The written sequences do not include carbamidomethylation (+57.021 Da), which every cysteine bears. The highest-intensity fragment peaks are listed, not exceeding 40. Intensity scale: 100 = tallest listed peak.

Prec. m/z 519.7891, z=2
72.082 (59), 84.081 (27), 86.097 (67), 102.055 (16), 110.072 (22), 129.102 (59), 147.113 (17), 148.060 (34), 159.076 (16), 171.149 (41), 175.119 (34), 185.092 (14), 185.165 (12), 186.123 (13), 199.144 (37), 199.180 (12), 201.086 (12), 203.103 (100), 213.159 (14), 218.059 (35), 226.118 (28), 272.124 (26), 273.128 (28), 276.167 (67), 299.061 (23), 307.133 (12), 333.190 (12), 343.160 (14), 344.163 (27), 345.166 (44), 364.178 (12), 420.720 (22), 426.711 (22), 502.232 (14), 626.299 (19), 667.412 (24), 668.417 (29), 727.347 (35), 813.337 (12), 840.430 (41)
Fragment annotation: 148.060: y1, 626.299: y5, 727.347: y6, 364.178: y6++, 840.430: y7, 420.720: y7++, 199.144: b2, 171.149: a2, 72.082: imm V, 86.097: imm L/I, 102.055: imm E, 110.072: imm H
Sequence: VVLTGQHRE
Match probability: 98%
Lower-ranked matches: none
Modifications: none
Elemental formula: C44H75N15O14
Monoisotopic mass: 1037.5618 Da
Precursor error: +1.8 ppm
Intensity explained: 35%
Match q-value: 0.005
Measured neutral mass: 1037.564 Da

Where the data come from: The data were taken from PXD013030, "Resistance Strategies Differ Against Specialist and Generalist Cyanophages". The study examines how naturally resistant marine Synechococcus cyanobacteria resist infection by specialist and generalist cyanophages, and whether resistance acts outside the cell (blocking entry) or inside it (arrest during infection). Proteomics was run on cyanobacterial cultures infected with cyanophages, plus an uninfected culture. Proteins were proteolysed with trypsin. For these measurements the instrument was Q Exactive and fragmentation was done by HCD.